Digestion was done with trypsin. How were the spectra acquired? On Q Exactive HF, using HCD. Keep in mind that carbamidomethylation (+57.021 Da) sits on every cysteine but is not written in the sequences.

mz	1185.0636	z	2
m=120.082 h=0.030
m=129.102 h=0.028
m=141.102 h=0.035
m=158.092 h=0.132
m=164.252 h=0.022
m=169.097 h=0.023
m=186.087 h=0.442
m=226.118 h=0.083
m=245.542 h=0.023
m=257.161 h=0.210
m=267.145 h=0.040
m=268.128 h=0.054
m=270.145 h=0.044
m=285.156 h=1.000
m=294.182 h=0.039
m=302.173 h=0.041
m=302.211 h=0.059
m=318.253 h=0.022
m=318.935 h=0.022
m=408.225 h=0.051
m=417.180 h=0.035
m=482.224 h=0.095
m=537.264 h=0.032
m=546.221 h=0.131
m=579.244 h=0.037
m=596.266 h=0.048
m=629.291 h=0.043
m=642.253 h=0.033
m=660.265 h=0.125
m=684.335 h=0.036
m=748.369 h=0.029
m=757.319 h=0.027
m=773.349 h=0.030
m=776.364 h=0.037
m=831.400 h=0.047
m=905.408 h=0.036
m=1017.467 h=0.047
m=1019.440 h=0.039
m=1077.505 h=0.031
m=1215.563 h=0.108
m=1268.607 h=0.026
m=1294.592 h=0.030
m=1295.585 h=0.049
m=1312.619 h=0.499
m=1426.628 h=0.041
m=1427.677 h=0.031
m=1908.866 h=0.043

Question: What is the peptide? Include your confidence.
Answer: NAVIPATM[+15.9949]ENPPTGQ[+0.9840]FFENFK, 0.95

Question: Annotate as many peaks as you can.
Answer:
285.156 b(3)
1312.619 y(11)
186.087 b(2)
257.161 a(3)
158.092 a(2)
546.221 internal-PATM[+15.9949]E
660.265 internal-PATM[+15.9949]EN
1215.563 y(10)
482.224 internal-PPTGQ[+0.9840]
268.128 b(3)-NH3
408.225 y(3)
1295.585 y(11)-NH3
1017.467 y(8)
831.400 y(6)
270.145 internal-PAT
629.291 internal-PPTGQ[+0.9840]F
267.145 b(3)-H2O
294.182 y(2)
684.335 y(5)
141.102 internal-PA-CO
417.180 internal-PATM[+15.9949]
537.264 y(4)
120.082 imm(F)
129.102 y(1)-H2O
169.097 internal-PA

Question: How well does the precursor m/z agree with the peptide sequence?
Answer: theoretical_mz=1185.0596; error=+3.4 ppm.

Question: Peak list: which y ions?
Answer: y2, y3, y4, y5, y6, y8, y10 and y11.